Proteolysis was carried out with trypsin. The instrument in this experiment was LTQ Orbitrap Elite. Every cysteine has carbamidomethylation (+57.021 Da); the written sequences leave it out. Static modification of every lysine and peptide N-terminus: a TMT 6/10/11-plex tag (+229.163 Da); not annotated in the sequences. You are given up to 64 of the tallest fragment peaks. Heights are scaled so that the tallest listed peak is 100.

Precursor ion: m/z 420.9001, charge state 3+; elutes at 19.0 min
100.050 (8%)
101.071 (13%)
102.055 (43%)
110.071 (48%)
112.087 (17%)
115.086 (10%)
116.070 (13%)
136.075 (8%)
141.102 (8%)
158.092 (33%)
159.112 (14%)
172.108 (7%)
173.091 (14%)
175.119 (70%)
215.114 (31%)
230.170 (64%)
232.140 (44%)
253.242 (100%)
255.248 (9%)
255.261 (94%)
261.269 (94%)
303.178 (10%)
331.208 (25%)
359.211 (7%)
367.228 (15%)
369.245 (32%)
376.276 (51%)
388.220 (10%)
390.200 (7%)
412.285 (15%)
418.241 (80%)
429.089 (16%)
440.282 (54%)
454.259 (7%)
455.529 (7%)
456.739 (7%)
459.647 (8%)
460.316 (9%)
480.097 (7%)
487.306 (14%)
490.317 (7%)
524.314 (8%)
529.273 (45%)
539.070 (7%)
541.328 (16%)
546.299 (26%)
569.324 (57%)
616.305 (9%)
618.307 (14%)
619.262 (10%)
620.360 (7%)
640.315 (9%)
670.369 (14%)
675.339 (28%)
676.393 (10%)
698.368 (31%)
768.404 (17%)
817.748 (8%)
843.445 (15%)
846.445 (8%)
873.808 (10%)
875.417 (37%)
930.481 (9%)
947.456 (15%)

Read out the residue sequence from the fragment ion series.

Precursor m/z 420.9001, charge 3+, neutral mass 1259.678 Da.

Beginning at water plus a proton (19.018), read the y ions from the C-terminus:
y1 175.119: +156.101 = R
y2 232.140: +57.021 = G
y3 331.208: +99.068 = V
y4 418.241: +87.033 = S
y5 546.299: +128.058 = Q
y6 675.339: +129.040 = E
y8 875.417: +200.078 = maybe A + E; order not shown
Taking the last y ion from MH+ leaves 385.27 = R with the terminal +229.16

b series read N-terminus first; origin at a proton (1.007):
b? 843.445: +842.438 = a gap (residues unknown)
b? 930.481: +87.036 = S
From the end of the b ladder to the whole peptide (MH+, less water): 312.19 = perhaps R + R

So far the sequence reads R<200.078>EQSVGR, with masses in place of the unread parts.

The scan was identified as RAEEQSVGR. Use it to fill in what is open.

200.078 = AE (calculated 200.080)
The peptide's calculated mass is 1259.679 Da.

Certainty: very strong, 99%
Explained peaks:
  101.071 Imm-Q
  102.055 Imm-E
  112.087 Imm-R-NH3
  158.092 y1-NH3
  175.119 y1
  215.114 y2-NH3
  230.170 whole tag
  232.140 y2
  331.208 y3
  418.241 y4
  440.282 b2-NH3
  456.739 b6-H2O 2+
  529.273 y5-NH3
  546.299 y5
  569.324 b3-NH3
  675.339 y6
  698.368 b4-NH3
  843.445 b5
  875.417 y8
  930.481 b6